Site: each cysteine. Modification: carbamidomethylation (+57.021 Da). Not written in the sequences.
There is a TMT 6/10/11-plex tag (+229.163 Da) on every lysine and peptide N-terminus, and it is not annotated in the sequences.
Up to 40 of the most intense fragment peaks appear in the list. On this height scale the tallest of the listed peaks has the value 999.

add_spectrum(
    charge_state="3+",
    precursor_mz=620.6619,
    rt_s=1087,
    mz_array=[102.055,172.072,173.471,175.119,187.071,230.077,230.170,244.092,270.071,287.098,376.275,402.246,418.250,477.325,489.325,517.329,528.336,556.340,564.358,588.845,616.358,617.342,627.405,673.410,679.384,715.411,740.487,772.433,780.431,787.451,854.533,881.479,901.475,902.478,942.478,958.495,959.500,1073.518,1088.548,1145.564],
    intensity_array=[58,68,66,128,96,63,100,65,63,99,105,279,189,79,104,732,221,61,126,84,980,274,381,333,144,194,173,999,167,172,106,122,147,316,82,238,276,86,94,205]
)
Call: STVVGNDGEGVVDNIR, almost certain
PTMs: only the fixed ones; Calculated monoisotopic mass: 1858.9588 Da; Intensity explained: 53%; Backbone bonds with an ion: 9 of 15; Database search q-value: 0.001; From protein: Fe2OG dioxygenase domain-containing protein (CHLRE_02g084400v5, A0A2K3E0V9); Protein positions: 94-109; Protein's organism: Chlamydomonas reinhardtii; Precursor neutral mass: 1858.964 Da; Residues the ladder does not order: S1-T2, V3-G5, V11-D13, N14-I15
Marked peaks:
102.055	immonium E
172.072	internal GN
175.119	y1
187.071	internal GE
230.077	internal ND
230.170	intact tag
244.092	internal GEG
287.098	internal GND
402.246	y3
418.250	b2
489.325	a3
673.410	b5
715.411	y6
772.433	y7
787.451	b6
901.475	y8
902.478	b7
942.478	b8-NH3
958.495	y9
959.500	b8
1073.518	y10
1088.548	b9
1145.564	b10

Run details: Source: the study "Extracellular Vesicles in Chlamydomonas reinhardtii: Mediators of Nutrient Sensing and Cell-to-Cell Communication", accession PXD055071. The sample under study is from Chlamydomonas reinhardtii. Experimental condition: material: extracellular vesicles from culture medium. Protease for the digest: trypsin. Data were collected with HCD fragmentation on Orbitrap Fusion.